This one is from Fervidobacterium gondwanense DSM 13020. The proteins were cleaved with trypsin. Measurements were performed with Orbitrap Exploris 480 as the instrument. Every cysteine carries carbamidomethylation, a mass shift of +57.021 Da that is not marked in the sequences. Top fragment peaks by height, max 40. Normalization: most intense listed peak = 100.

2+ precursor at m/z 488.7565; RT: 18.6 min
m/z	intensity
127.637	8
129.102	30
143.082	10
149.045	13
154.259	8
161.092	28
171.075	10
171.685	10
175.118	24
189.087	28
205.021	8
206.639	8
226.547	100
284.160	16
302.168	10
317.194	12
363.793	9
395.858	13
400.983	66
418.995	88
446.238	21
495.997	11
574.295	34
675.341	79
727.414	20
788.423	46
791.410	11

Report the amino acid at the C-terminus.
Arginine, i.e. R.

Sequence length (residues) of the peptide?
Residues: 9.

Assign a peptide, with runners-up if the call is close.
TSLTQEAAR, 0.99

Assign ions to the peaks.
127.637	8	unassigned
129.102	30	unassigned
143.082	10	int(AA)
149.045	13	unassigned
154.259	8	unassigned
161.092	28	a2
171.075	10	b2-H2O
171.685	10	unassigned
175.118	24	y1
189.087	28	b2
205.021	8	unassigned
206.639	8	unassigned
226.547	100	unassigned
284.160	16	b3-H2O
302.168	10	b3
317.194	12	y3
363.793	9	unassigned
395.858	13	unassigned
400.983	66	unassigned
418.995	88	unassigned
446.238	21	y4
495.997	11	unassigned
574.295	34	y5
675.341	79	y6
727.414	20	unassigned
788.423	46	y7
791.410	11	unassigned

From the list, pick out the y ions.
y1, y3, y4, y5, y6 and y7.

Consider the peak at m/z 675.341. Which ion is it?
The annotation at m/z 675.341 is y6, which stands for the last 6 residues (TQEAAR), charge 1+.

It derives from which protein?
DUF4350 domain-containing protein (SAMN02745226_00470, A0A1M7S4X4), residues 85 to 93.

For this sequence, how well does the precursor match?
Computed m/z 488.7565, giving -0.1 ppm error.